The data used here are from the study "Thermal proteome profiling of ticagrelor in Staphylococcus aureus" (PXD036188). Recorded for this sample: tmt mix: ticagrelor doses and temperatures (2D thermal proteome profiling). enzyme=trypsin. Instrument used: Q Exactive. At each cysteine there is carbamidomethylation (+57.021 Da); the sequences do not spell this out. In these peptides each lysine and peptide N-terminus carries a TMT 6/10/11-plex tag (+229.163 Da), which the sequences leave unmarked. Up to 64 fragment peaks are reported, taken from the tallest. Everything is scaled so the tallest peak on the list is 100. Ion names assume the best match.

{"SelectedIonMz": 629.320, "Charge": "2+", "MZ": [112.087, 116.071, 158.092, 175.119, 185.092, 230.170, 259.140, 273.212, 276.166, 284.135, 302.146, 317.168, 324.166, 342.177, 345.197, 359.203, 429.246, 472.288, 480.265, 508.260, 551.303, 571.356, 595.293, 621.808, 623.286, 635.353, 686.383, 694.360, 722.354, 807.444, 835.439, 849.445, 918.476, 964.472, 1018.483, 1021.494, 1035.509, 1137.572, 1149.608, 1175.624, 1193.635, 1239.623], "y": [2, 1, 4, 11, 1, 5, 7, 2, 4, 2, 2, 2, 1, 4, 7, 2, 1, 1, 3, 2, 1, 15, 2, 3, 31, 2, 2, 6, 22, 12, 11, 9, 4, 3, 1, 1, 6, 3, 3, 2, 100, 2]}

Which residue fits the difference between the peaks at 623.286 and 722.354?
The peaks are 99.068 apart, matching valine (V) with residue mass 99.068.

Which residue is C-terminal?
Arginine, i.e. R.

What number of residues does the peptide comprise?
Peptide length = 8 residues.

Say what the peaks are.
623.286	b3
722.354	b4
571.356	y5-CH4SO
807.444	a5
835.439	b5
175.119	y1
849.445	y7-CH4SO
345.197	b1
259.140	y2-NH3
694.360	a4
230.170	whole tag
918.476	b6-CH4SO
276.166	y2
158.092	y1-NH3
964.472	b6-H2O
480.265	a2
635.353	y5
508.260	b2
686.383	y6-CH4SO
112.087	imm R-NH3
359.203	y3-CH4SO
595.293	a3
472.288	y4-CH4SO

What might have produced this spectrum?
1. DYDVIM[Oxidation]TR - 0.99

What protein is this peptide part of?
Thymidylate kinase (tmk, P65248), residues 29 to 36.

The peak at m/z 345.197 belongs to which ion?
The identity of the m/z 345.197 peak is b1: the first residue (D), charge 1+.

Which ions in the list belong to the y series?
y1, y2 and y5.